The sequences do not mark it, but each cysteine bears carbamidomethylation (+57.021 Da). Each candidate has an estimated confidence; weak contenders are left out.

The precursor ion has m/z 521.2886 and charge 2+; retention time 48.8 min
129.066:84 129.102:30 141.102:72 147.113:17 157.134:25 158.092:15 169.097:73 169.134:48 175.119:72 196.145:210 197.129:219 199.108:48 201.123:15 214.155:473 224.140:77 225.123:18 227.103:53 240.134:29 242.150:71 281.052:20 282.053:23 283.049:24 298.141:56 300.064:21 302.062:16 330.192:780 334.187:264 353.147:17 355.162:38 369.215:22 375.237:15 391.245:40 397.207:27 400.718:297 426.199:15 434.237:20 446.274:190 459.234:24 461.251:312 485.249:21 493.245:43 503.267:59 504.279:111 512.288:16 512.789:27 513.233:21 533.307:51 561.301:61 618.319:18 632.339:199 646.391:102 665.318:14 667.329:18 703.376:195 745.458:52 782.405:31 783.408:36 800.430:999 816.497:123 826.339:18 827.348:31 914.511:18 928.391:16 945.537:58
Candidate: QIPAADASLR (0.99)
Modified residues: none
Monoisotopic mass: 1040.5615 Da
Error: +1.1 ppm
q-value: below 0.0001
Protein match: D-3-phosphoglycerate dehydrogenase (serA, P9WNX3)
Species: Mycobacterium tuberculosis
Ions assigned: 800.430 -> y8; 214.155 -> a2; 400.718 -> y8²⁺; 632.339 -> y6; 703.376 -> y7; 446.274 -> y4; 224.140 -> b2-H2O; 169.097 -> int PA; 175.119 -> y1; 141.102 -> int PA-CO; 242.150 -> b2; 561.301 -> y5; 355.162 -> int PAAD; 783.408 -> y8-NH3; 240.134 -> int PAA; 513.233 -> int PAADAS; 225.123 -> b2-NH3; 512.288 -> p-H2O²⁺; 201.123 -> int SL; 426.199 -> int PAADA; 375.237 -> y3; 158.092 -> y1-NH3

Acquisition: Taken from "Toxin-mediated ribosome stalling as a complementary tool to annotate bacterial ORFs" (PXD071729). The sample derives from Mycobacterium tuberculosis H37Rv. Protease for the digest: trypsin. Which instrument? Orbitrap Eclipse.